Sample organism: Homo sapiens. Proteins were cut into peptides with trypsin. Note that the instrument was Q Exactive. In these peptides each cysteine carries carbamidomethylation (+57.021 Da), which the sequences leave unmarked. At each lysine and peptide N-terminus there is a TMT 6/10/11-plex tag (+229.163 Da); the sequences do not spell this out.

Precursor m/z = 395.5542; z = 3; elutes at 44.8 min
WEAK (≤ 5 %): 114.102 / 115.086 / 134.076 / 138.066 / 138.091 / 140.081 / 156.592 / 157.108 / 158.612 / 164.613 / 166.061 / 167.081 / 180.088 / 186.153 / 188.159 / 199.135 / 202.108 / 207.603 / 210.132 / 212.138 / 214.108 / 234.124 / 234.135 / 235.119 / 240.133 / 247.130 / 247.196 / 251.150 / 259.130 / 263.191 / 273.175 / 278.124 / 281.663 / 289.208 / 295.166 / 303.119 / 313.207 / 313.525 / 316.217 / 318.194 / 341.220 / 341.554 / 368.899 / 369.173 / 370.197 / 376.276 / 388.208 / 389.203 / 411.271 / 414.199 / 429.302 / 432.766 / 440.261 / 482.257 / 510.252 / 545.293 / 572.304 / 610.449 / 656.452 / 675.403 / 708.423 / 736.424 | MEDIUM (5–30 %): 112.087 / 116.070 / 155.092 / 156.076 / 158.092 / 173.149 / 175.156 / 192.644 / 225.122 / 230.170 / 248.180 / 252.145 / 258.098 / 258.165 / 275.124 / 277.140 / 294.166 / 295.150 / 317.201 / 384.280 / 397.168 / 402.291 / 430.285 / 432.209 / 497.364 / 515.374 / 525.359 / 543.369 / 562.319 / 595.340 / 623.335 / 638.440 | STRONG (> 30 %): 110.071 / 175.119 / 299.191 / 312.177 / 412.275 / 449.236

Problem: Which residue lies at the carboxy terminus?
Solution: That is arginine (R).

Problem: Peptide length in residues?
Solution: Residues: 7.

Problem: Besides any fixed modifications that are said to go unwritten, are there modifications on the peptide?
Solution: Yes, list phosphorylation on S1.

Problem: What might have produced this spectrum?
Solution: S[Phospho]LIIHHR
Certainty: 85%
Lower-ranked matches: S[Phospho]LLLHHR, 15%
The I/L forms fit the peaks equally well.

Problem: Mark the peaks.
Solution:
175.12 y1
312.18 y2
156.59 y2 2+
449.24 y3
225.12 y3 2+
562.32 y4
281.66 y4 2+
675.40 y5
397.17 b1
510.25 b2
623.34 b3
736.42 b4
157.11 y1-H2O
158.09 y1-NH3
294.17 y2-H2O
295.15 y2-NH3
432.21 y3-NH3
545.29 y4-NH3
412.28 b2-H3PO4
525.36 b3-H3PO4
638.44 b4-H3PO4
369.17 a1
482.26 a2
595.34 a3
708.42 a4
247.13 int. HH-CO
251.15 int. IH
275.12 int. HH
388.21 int. IHH
110.07 immonium H
112.09 immonium R-NH3
230.17 whole tag

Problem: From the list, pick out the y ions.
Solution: y1, y2, y3, y4 and y5.

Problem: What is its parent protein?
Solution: Zinc finger protein 282 (ZNF282, Q9UDV7), residues 532 to 538; the same sequence is also encoded elsewhere (other genes: 1).